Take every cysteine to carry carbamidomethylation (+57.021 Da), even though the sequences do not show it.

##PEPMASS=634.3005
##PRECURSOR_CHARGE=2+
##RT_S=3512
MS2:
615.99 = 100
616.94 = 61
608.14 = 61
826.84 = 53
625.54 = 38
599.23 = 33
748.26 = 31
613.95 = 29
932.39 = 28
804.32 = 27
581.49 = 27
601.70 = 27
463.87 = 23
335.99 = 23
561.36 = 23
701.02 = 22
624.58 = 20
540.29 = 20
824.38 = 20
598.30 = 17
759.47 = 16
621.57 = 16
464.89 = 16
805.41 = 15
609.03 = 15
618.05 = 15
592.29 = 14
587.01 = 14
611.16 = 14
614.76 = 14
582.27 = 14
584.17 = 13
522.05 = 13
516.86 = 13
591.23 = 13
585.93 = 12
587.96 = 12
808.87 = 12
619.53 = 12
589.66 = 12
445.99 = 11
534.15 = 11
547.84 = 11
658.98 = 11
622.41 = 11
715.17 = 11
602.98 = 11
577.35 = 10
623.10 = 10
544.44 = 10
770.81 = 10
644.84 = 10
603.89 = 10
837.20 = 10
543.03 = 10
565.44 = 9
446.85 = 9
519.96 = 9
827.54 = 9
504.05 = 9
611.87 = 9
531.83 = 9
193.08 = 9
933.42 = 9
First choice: unknown

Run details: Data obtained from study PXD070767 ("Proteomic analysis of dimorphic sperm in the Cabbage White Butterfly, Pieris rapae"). Biological source: Pieris rapae rapae. Sample conditions: health: wild-caught adult male. Proteins were cut into peptides with trypsin. Data were collected with CID fragmentation on Orbitrap Fusion Lumos. Fragment tolerance: 0.5 m/z.